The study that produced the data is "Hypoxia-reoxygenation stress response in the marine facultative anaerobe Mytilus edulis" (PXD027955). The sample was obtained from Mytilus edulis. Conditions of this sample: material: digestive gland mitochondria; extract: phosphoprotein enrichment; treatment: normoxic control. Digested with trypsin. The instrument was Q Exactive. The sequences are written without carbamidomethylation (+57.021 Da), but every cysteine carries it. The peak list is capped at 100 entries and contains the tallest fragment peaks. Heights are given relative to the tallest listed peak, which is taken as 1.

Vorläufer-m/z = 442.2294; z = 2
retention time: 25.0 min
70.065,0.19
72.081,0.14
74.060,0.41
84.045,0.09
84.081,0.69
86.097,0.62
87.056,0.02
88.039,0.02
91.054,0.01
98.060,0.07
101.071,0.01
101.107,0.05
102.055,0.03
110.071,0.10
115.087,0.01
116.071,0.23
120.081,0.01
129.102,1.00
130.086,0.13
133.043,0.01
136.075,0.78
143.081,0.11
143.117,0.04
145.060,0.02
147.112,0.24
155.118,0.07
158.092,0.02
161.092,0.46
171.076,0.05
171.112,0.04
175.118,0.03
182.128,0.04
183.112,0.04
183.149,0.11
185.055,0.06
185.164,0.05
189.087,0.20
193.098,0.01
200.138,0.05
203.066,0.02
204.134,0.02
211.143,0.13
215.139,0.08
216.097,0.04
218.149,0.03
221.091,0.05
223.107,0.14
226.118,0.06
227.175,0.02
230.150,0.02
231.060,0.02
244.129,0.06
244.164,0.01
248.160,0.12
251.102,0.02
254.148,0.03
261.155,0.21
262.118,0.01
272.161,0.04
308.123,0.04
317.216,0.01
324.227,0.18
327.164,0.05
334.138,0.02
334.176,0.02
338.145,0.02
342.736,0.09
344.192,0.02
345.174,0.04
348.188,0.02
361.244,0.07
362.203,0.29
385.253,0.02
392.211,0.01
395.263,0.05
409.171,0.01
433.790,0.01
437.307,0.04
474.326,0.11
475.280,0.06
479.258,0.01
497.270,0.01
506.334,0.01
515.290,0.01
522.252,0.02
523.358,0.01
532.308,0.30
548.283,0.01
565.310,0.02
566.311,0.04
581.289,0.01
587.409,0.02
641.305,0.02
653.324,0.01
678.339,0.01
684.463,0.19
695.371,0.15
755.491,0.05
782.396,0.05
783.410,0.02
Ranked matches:
* TSYGINTK, favoured, 75%
Observed mass: 882.444 Da
Assignments:
| m/z | ion |
|---|---|
| 74.060 | a1 |
| 84.081 | immonium K-NH3 |
| 86.097 | immonium L/I |
| 87.056 | immonium N |
| 101.107 | immonium K |
| 129.102 | y1-H2O |
| 130.086 | y1-NH3 |
| 136.075 | immonium Y |
| 143.117 | int GI-CO |
| 147.112 | y1 |
| 161.092 | a2 |
| 171.076 | b2-H2O |
| 171.112 | int GI |
| 189.087 | b2 |
| 193.098 | int YG-CO |
| 216.097 | int NT |
| 221.091 | int YG |
| 223.107 | int SY-CO |
| 230.150 | y2-H2O |
| 248.160 | y2 |
| 251.102 | int SY |
| 308.123 | int SYG |
| 334.138 | b3-H2O |
| 334.176 | int YGI |
| 344.192 | y3-H2O |
| 345.174 | y3-NH3 |
| 348.188 | y6^2 |
| 362.203 | y3 |
| 409.171 | b4 |
| 475.280 | y4 |
| 522.252 | b5 |
| 532.308 | y5 |
| 678.339 | y6-NH3 |
| 695.371 | y6 |
| 782.396 | y7 |
Probably co-isolated: KAPILITK (2+), giving b2 200.138, y3 361.244, y4 474.326, b5 523.358, y5 587.409, y6 684.463